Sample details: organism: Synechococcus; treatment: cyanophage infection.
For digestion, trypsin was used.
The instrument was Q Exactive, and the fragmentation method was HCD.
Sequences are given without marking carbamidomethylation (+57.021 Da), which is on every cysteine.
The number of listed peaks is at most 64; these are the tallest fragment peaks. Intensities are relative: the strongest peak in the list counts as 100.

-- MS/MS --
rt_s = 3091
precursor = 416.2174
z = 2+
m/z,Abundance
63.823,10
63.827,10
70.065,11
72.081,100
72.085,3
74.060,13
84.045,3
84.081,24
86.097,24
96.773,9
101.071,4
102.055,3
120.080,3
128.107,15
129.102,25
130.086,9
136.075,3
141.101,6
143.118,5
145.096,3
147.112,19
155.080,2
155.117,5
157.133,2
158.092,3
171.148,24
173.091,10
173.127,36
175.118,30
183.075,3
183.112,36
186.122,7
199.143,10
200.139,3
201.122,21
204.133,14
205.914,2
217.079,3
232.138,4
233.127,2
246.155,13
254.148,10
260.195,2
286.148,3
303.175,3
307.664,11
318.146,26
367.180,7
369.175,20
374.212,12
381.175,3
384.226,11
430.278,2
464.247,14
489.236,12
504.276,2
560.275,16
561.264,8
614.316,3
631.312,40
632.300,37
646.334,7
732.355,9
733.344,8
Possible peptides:
- VTAADAAGR - 99%
Molecular formula: C33H58N12O13
Calculated monoisotopic mass: 830.4246 Da
Precursor mass error: -5.3 ppm
Intensity explained: 46%
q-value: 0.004
Neutral mass: 830.420 Da
Specificity: one end was not made by the enzyme
Peak annotations: immonium V = 72.081, immonium T = 74.060, internal TA-CO = 145.096, internal TA-H2O = 155.080, y1-NH3 = 158.092, internal TA = 173.091, a2 = 173.127, y1 = 175.118, b2-H2O = 183.112, b2 = 201.122, y2 = 232.138, b3-H2O = 254.148, y3-NH3 = 286.148, y3 = 303.175, y4 = 374.212, y5 = 489.236, y6 = 560.275, y7 = 631.312, y8 = 732.355